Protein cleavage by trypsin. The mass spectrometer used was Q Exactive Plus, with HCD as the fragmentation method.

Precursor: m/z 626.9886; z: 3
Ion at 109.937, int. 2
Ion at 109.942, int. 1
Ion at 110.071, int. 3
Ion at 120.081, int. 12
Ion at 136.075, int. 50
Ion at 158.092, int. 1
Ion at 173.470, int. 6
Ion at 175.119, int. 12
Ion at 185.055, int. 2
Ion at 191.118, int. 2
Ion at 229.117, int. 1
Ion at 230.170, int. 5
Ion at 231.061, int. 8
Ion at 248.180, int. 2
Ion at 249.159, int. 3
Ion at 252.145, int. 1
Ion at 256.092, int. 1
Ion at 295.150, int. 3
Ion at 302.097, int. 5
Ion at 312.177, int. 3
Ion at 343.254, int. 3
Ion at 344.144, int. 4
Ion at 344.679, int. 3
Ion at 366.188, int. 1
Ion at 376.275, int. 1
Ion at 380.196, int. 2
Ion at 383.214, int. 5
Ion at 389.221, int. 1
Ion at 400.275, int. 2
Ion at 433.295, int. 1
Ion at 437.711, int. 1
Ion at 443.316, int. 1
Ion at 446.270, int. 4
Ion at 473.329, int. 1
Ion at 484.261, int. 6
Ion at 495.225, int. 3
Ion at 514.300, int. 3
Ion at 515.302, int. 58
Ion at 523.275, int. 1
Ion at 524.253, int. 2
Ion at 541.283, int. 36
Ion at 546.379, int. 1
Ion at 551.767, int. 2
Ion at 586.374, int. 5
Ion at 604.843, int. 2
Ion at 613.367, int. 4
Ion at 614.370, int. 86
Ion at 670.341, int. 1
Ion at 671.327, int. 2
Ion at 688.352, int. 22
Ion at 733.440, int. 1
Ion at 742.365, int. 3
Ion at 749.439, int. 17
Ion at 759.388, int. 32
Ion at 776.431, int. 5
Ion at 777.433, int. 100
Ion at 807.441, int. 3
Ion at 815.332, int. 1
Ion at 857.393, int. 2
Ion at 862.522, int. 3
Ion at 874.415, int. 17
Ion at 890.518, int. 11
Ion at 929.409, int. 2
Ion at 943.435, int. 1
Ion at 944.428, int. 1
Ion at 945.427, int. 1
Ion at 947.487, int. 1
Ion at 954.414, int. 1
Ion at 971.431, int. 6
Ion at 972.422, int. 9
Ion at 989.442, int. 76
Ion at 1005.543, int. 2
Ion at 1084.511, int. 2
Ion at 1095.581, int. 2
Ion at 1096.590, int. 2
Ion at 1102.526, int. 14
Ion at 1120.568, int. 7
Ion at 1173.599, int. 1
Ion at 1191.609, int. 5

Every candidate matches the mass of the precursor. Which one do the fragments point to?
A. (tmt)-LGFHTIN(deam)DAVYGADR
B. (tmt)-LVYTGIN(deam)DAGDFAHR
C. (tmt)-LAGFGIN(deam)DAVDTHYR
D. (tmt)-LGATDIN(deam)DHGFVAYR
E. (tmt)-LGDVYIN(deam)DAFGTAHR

E - (tmt)-LGDVYIN(deam)DAFGTAHR. Matched b and y ions stand at 3 for A, 4 for B, 2 for C, 3 for D and 24 for E.

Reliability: high
Peak identities:
110.07 Imm-H
120.08 Imm-F
136.08 Imm-Y
158.09 y1-NH3
175.12 y1
229.12 internal IN(deam)
230.17 cleaved tag
231.06 internal N(deam)D
295.15 y2-NH3
302.10 internal N(deam)DA
312.18 y2
343.25 b1
344.14 internal IN(deam)D
344.68 y6(2+)
366.19 y3-NH3
380.20 y7(2+)
383.21 y3
400.28 b2
437.71 y8(2+)
484.26 y4
495.23 y9(2+)
515.30 b3
523.28 y5-H2O
524.25 y5-NH3
541.28 y5
551.77 y10(2+)
586.37 a4
614.37 b4
670.34 y6-H2O
671.33 y6-NH3
688.35 y6
742.37 y7-NH3
749.44 a5
759.39 y7
777.43 b5
857.39 y8-NH3
862.52 a6
874.42 y8
890.52 b6
971.43 y9-H2O
972.42 y9-NH3
989.44 y9
1005.54 b7
1084.51 y10-H2O
1102.53 y10
1120.57 b8
1173.60 b9-H2O
1191.61 b9